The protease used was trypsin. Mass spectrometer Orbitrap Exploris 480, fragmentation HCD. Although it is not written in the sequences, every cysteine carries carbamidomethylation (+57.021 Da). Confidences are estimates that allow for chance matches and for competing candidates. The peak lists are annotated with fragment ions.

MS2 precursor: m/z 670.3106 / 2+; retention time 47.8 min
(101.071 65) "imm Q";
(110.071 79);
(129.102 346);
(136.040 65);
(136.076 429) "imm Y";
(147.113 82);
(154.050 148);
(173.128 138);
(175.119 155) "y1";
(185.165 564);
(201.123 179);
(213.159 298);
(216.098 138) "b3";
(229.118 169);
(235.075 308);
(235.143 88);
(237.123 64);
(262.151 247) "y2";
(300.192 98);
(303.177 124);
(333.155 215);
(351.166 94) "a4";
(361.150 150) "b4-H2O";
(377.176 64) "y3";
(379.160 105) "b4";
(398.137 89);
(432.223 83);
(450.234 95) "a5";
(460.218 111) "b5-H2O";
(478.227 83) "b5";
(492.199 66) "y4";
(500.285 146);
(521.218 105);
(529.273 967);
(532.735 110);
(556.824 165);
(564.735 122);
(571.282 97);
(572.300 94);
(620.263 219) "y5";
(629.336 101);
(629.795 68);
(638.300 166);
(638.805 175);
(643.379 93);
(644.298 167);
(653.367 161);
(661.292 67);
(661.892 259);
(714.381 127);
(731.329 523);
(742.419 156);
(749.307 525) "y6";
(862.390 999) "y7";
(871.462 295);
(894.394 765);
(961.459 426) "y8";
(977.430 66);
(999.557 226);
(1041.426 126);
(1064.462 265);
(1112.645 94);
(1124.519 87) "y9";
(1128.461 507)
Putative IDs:
#1 GGTYVLEQDDSR (confident, 99%)
PTMs: none
Calculated monoisotopic mass: 1338.6052 Da
Bond coverage: 9 of 11
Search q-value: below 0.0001
Measured neutral mass: 1338.607 Da
Further peaks fit a co-eluting peptide: VLSM[Oxidation]YSDPEQR (2+, m/z 670.81): b2 213.16, b3 300.19, y2 303.18, y4 529.27, y5 644.30, y6 731.33, y7 894.39, y8 1041.43, y9 1128.46